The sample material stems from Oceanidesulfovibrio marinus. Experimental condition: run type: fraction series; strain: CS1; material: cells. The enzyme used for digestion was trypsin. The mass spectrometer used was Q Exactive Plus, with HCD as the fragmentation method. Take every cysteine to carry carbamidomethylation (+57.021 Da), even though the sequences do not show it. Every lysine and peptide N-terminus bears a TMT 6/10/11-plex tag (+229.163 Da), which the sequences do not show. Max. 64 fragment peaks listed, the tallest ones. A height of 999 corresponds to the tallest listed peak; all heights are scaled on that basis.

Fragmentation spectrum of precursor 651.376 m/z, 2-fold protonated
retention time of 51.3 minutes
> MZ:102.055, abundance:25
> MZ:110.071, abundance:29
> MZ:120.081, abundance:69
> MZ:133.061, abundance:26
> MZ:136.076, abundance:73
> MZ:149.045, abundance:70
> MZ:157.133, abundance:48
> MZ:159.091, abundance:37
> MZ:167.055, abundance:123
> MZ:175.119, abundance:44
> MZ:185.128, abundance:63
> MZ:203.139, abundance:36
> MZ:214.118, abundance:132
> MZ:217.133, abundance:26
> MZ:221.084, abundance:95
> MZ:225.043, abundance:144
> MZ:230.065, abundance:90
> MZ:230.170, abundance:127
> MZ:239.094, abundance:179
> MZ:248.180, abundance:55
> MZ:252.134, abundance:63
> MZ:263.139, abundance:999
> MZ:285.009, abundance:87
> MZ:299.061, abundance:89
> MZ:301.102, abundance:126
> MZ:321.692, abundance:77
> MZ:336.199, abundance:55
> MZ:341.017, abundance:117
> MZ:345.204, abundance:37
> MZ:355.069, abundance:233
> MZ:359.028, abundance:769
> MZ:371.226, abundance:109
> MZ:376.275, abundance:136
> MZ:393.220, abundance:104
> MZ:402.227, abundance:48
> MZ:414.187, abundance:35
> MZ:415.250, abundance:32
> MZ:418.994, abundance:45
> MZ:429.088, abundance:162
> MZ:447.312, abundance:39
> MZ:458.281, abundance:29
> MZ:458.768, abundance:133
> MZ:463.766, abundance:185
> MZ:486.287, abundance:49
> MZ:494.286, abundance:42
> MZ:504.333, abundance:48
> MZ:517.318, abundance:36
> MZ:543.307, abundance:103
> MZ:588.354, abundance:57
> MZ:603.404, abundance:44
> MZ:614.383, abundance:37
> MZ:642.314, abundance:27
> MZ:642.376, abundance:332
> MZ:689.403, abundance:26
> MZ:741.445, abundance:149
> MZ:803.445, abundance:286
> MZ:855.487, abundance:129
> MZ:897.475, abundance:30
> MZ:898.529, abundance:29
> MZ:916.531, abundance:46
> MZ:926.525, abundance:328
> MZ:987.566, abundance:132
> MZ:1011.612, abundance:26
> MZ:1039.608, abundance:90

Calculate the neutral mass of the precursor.
1300.737 Da [(m/z − 1.00728) × 2].

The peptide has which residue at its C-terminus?
Phenylalanine, i.e. F.

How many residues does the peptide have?
It has 11 residues.

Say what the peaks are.
y2 +PF at 263.139 | b2 +NA at 415.250 | b3 +A at 486.287 | b4 +G at 543.307 | b5 +V at 642.376 | b6 +V at 741.445 | b7 +N at 855.487 | b8 +A at 926.525 | b9 +I at 1039.608 | a5 at 614.383 | a8 at 898.529 | a9 at 1011.612 | imm F at 120.081 | tag ion at 230.170

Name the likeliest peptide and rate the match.
  NAAGVVNAIPF (very strong)